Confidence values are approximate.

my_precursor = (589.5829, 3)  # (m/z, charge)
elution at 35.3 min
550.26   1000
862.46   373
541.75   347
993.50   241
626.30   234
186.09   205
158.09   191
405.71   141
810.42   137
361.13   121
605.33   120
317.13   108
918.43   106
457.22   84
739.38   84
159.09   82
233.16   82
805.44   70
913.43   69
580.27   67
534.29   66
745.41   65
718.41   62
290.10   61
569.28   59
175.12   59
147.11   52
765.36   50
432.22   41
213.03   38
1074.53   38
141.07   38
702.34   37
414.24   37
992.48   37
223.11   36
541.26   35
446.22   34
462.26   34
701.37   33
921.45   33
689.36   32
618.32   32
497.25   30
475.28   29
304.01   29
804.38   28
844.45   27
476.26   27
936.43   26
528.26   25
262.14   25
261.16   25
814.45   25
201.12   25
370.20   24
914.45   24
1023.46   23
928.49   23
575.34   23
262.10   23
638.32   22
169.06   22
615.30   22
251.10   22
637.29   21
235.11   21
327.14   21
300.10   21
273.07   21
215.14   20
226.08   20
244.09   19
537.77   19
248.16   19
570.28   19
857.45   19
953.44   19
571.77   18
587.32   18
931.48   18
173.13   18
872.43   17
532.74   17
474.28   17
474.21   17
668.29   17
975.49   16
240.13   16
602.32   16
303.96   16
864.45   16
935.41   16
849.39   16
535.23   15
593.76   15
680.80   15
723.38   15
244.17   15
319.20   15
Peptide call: ENYSSYSSFSSPHM[+15.9949]K
Conf.: 70%
Other possibilities: ENYSSYSSFSSP[+15.9949]HMK (confidence 15%)
The fragments leave the site open.
From protein: DBIRD complex subunit ZNF326 (ZNF326, F1MJM0)
Protein's organism: Bos taurus
Fragment matches (first sequence): {"147.11": "y1", "528.26": "y4", "615.30": "y5", "849.39": "y7", "936.43": "y8", "1023.46": "y9", "593.76": "y10++", "637.29": "y11++", "680.80": "y12++", "244.09": "b2", "872.43": "y8-CH4SO", "918.43": "y8-H2O", "226.08": "b2-H2O"}

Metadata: Species of origin: Bos taurus. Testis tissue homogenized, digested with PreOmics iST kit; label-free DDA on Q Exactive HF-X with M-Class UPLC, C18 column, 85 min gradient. The enzyme used for digestion was trypsin. The fragments were produced by HCD.